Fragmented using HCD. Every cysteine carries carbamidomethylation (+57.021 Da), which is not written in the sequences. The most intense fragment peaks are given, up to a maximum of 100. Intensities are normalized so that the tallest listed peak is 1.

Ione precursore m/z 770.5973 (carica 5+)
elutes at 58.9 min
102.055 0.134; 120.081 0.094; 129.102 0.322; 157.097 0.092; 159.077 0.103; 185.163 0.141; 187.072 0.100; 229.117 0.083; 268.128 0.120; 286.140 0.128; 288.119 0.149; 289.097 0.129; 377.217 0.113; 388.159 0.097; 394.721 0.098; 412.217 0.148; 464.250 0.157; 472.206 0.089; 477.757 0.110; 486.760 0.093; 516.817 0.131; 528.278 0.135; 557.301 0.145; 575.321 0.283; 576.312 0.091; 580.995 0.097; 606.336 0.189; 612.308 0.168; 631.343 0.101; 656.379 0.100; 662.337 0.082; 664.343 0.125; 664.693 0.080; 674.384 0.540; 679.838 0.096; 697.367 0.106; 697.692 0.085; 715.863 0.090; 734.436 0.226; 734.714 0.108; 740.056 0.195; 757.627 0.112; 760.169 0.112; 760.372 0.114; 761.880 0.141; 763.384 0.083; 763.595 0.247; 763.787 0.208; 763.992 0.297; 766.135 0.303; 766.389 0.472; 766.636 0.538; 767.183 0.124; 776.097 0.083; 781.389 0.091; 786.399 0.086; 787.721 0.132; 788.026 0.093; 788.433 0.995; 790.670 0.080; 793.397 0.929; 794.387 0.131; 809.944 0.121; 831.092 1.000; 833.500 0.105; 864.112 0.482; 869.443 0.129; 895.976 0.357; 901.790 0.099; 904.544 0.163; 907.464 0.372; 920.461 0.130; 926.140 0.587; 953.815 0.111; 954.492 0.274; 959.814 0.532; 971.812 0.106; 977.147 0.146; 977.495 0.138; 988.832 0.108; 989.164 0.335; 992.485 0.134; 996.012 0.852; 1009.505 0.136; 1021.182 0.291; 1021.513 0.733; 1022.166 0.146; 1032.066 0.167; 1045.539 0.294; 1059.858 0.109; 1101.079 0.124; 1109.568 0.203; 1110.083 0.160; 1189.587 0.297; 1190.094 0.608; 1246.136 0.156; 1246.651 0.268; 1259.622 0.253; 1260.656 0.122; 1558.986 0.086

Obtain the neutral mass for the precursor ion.
The value is 3847.950 Da, the product of (m/z − 1.00728) and 5.

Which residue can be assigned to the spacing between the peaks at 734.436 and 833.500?
The distance between the peaks is 99.064, which fits the residue mass of valine (V), 99.068.

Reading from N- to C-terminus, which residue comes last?
Phenylalanine, written F.

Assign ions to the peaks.
y6 = 606.34 | y7 = 734.44 | y8 = 833.50 | y9 = 904.54 | y10^2 = 516.82 | y15^2 = 809.94 | y17^2 = 895.98 | y19^2 = 996.01 | y19^3 = 664.34 | y20^2 = 1045.54 | y20^3 = 697.37 | y21^2 = 1109.57 | y21^3 = 740.06 | y22^2 = 1189.59 | y22^3 = 793.40 | y23^2 = 1246.14 | y23^3 = 831.09 | y24^3 = 864.11 | y26^3 = 926.14 | y27^3 = 959.81 | y28^3 = 988.83 | y29^3 = 1021.18 | b3 = 377.22 | b5 = 575.32 | b6 = 674.38 | b7 = 788.43 | b7^2 = 394.72 | b9^2 = 486.76 | b12 = 1259.62 | b13^2 = 679.84 | y21-NH3^2 = 1101.08 | b5-H2O = 557.30 | b6-H2O = 656.38 | b9-H2O = 954.49 | b9-H2O^2 = 477.76 | b10-H2O^2 = 528.28 | b19-NH3^2 = 1021.51 | parent-NH3^5 = 767.18 | int(TG) = 159.08 | int(GE) = 187.07 | int(EV) = 229.12 | int(PST-H2O) = 268.13 | int(PST) = 286.14 | int(TGE) = 288.12 | int(CQ) = 289.10 | int(PTVN) = 412.22 | int(PSTGE) = 472.21 | imm(E) = 102.06 | imm(F) = 120.08 | y28^3+i = 989.16 | y22^2+i = 1190.09

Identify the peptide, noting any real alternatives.
KTFPTVNPSTGEVICQVAEGDKEDVDKAVKAARAAF
Certainty: 99%